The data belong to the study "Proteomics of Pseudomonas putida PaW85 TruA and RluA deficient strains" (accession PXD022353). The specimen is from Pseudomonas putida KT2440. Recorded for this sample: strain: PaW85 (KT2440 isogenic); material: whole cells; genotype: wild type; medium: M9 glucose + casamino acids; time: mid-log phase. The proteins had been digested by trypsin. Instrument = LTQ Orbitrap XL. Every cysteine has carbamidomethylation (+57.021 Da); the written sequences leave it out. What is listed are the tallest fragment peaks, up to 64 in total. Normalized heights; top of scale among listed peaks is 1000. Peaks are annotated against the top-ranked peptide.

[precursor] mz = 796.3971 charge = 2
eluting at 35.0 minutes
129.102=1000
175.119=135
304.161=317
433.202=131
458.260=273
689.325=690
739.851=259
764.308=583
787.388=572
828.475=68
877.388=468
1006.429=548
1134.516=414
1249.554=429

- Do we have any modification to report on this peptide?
  No reportable modification.

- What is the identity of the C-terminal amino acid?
  That is arginine (R).

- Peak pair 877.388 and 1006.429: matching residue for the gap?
  Between the peaks lies a gap of 129.041, matching glutamate (E), for which the residue mass is 129.043.

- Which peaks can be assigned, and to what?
  y11²⁺ at 689.325 | y6 at 764.308 | parent-H2O²⁺ at 787.388 | y8 at 1006.429 | y7 at 877.388 | y10 at 1249.554 | y9 at 1134.516 | y2 at 304.161 | b4 at 458.260 | y12²⁺ at 739.851 | y1 at 175.119 | y3 at 433.202 | b7 at 828.475

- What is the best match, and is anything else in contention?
  LTKDKEISEDEER [99%]

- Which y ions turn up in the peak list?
  y1, y2, y3, y6, y7, y8, y9, y10, y11 and y12.